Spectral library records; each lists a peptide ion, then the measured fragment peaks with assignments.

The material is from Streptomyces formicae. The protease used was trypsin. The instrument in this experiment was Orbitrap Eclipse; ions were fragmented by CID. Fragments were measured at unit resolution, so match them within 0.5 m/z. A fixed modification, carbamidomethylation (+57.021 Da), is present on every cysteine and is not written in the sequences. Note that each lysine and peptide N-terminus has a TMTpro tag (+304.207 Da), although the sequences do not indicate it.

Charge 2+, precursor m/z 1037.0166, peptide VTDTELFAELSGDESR
[391.22] 44 <y3>
[404.29] 52 <b1>
[498.25] 567
[499.26] 193
[620.37] 205 <b3>
[650.26] 46 <y6>
[763.46] 83 <y7>
[825.97] 86
[850.45] 75 <b5>
[861.59] 133
[862.46] 38
[863.32] 56
[863.85] 120
[892.40] 58 <y8>
[918.00] 171
[918.38] 54
[927.99] 68
[934.42] 63
[940.60] 49
[941.95] 64
[963.48] 201 <b6 or y9>
[964.38] 52
[973.49] 54
[976.00] 42
[992.37] 53
[1000.24] 38
[1014.95] 135
[1019.34] 41
[1021.86] 37
[1026.55] 50
[1047.61] 72
[1110.57] 225 <b7 or y10>
[1181.58] 66 <b8>
[1223.58] 118 <y11>
[1310.63] 166 <b9>
[1324.54] 36
[1325.67] 50
[1352.59] 38 <y12>
[1423.80] 62 <b10>
[1453.62] 400 <y13>
[1454.66] 92 <y13+i>
[1462.68] 81
[1510.78] 46 <b11>
[1558.72] 52
[1568.75] 74 <y14>
[1574.75] 229
[1575.76] 1000
[1576.79] 97
[1621.65] 39
[1669.74] 321 <y15>
[1670.67] 80 <y15+i>
[1682.81] 126 <b13>
[1811.82] 50 <b14>
[1843.83] 53
[1911.81] 53
[1912.82] 154
[1913.88] 66
[1914.81] 83
[1915.67] 73
[1915.99] 68
[1916.89] 129
[1917.87] 204
[1918.84] 148
[1919.94] 42
ID confidence: almost certain, 99%

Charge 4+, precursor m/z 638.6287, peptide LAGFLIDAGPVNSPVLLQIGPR
[272.12] 114 <y2>
[329.17] 282 <y3>
[342.15] 56 <y6^2>
[347.23] 52
[403.73] 349
[404.25] 140
[418.29] 53 <b1>
[442.24] 168 <y4>
[443.23] 57 <y4+i>
[451.21] 181
[451.81] 52
[460.23] 724
[460.81] 298
[496.79] 64 <y9^2>
[516.81] 94
[517.31] 132
[517.79] 324
[518.39] 203 <a3>
[546.67] 85
[553.31] 635
[553.84] 335
[554.45] 55
[565.39] 60
[570.38] 147 <y5>
[581.79] 787
[582.53] 581
[603.34] 128
[610.80] 82
[620.85] 79
[621.34] 69
[624.40] 90
[624.91] 121
[625.44] 62
[629.85] 99
[661.35] 60
[661.76] 59
[666.42] 91 <y6-17>
[683.47] 76 <y6>
[693.42] 405 <b4>
[694.43] 103 <b4+i>
[695.42] 635 <y13^2>
[696.04] 488
[723.90] 696 <y14^2>
[724.57] 1000
[742.18] 288
[759.39] 230
[759.93] 244 <y15^2>
[760.46] 91
[761.12] 344
[780.46] 98 <b13^2>
[806.53] 544 <b5>
[807.48] 203 <b5+i>
[807.94] 97
[808.44] 61
[816.95] 606 <y16^2>
[817.60] 879
[873.44] 147
[873.92] 169 <y17^2>
[874.44] 101
[878.48] 70
[919.57] 83 <b6>
[920.44] 85
[992.46] 72 <y9>
[1034.53] 52 <b7>
ID confidence: almost certain, 99%

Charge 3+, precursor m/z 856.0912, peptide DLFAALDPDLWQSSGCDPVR
[371.25] 121 <y3>
[420.24] 234 <b1>
[432.21] 131
[434.17] 129
[445.17] 132
[446.26] 124
[447.23] 551
[486.13] 129 <y4>
[533.32] 368 <b2>
[618.24] 135
[639.23] 258
[644.32] 151
[645.08] 116
[645.60] 166
[675.85] 148
[688.30] 193 <b10^2>
[688.76] 146
[689.42] 122
[703.25] 295 <y6>
[704.13] 247
[709.29] 205
[732.42] 230
[735.18] 199
[743.47] 801
[750.31] 116
[751.38] 207 <b4>
[758.80] 124 <y13^2>
[759.26] 280
[768.27] 227
[781.32] 172 <b11^2>
[782.17] 493
[783.51] 135
[790.28] 326 <y7>
[796.30] 142
[805.90] 189
[808.31] 198
[810.42] 251
[811.74] 139
[812.38] 173
[820.49] 342
[821.42] 176
[822.35] 149
[823.30] 209
[826.56] 146
[828.57] 415
[829.48] 262
[833.27] 178
[833.66] 146
[838.22] 1000
[838.60] 786
[839.22] 165
[877.47] 311 <y8>
[878.30] 147 <y8+i>
[889.41] 210 <b13^2>
[935.58] 336 <b6>
[936.52] 186 <b6+i>
[1005.40] 193 <y9>
[1006.31] 154 <y9+i>
[1041.41] 133
[1050.55] 702 <b7>
[1051.50] 420 <b7+i>
[1192.45] 127
[1375.75] 122 <b10>
[1376.62] 166
ID confidence: almost certain, 99%

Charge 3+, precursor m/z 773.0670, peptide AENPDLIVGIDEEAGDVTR
[331.13] 224
[375.13] 58 <y3>
[417.70] 86
[453.15] 112
[472.75] 171
[490.27] 191 <y4>
[529.34] 321 <b7^2 or y5-18>
[547.32] 391 <y5>
[578.85] 204 <b8^2>
[579.38] 67
[607.40] 352 <b9^2>
[607.93] 92
[618.36] 119 <y6>
[619.34] 109
[630.88] 73 <y12^2>
[659.92] 65
[663.83] 170 <b10^2>
[664.23] 165
[698.31] 215 <b4-18>
[699.35] 164
[699.75] 117
[707.24] 68
[712.41] 196 <b11-18^2>
[725.09] 85
[727.08] 61
[737.16] 149
[737.76] 275
[738.24] 129
[741.07] 85
[741.95] 64
[746.59] 137
[747.31] 83 <y7>
[750.16] 81
[753.16] 70
[755.22] 1000
[756.16] 92
[760.99] 96
[761.45] 62
[790.97] 122
[850.45] 87
[885.95] 148
[886.43] 172 <b14^2>
[905.55] 364 <b15-18^2>
[914.47] 117 <b15^2>
[937.92] 114
[944.46] 93 <b6>
[985.44] 742
[991.44] 179 <y9>
[992.28] 59 <y9+i>
[994.50] 269
[1021.54] 180 <b17^2>
[1021.99] 180
[1057.57] 202 <b7>
[1058.69] 77 <b7+i>
[1072.25] 181 <b18^2>
[1083.34] 67
[1104.52] 66 <y10>
[1156.68] 173 <b8>
[1157.67] 68 <b8+i>
[1161.56] 250 <y11>
[1162.55] 63 <y11+i>
[1326.71] 113 <b10>
[1395.71] 58
[1413.62] 90
ID confidence: almost certain, 99%